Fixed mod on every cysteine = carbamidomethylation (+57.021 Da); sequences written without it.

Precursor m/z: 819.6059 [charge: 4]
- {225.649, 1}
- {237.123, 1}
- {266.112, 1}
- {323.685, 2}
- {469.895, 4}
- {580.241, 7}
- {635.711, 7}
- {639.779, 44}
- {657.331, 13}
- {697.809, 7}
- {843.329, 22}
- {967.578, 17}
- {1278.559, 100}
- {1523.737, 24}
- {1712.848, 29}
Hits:
1. NPAPTSCDFGGTAQLTYTDPSSGNCHYAASK, 60%
Measured neutral mass: 3274.394 Da
Explained peaks: y12 at 1278.56, y12(2+) at 639.78, b8 at 843.33, b3-NH3 at 266.11

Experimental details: Proteins were cut into peptides with trypsin. Spectra from Q Exactive.